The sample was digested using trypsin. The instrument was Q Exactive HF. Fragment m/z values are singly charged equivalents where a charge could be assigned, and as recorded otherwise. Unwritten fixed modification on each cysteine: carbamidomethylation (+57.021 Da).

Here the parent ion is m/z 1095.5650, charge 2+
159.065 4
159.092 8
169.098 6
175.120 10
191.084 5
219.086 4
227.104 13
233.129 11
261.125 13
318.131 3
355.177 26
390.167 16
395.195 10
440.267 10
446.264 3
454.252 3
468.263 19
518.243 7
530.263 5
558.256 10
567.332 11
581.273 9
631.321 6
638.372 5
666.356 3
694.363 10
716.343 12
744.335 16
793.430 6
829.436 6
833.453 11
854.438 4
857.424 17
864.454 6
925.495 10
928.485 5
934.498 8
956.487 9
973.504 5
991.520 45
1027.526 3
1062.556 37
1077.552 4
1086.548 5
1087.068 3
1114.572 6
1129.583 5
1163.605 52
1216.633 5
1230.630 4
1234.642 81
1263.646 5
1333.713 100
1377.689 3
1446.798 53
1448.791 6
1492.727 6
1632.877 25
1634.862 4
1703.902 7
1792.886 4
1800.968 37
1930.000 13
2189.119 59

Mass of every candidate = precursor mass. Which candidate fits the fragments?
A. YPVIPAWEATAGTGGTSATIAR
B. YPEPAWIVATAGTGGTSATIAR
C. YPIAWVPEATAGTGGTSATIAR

Best fit: B

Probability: 99%
Assignments: immonium W at 159.092; internal PA at 169.098; y_1 at 175.120; internal PE at 227.104; a_2 at 233.129; b_2 at 261.125; internal PAW at 355.177; b_3 at 390.167; internal PEPA at 395.195; internal PAWI at 468.263; a_5 at 530.263; b_5 at 558.256; internal PAWIV at 567.332; internal PEPAW at 581.273; internal PAWIVA at 638.372; internal PEPAWI at 694.363; a_6 at 716.343; b_6 at 744.335; y_9 at 833.453; b_7 at 857.424; y_10 at 934.498; b_8 at 956.487; y_11-H2O at 973.504; y_11 at 991.520; b_9 at 1027.526; y_12 at 1062.556; y_13 at 1163.605; y_14-H2O at 1216.633; y_14 at 1234.642; y_15 at 1333.713; y_16 at 1446.798; y_17 at 1632.877; y_18 at 1703.902; y_19 at 1800.968; y_20 at 1930.000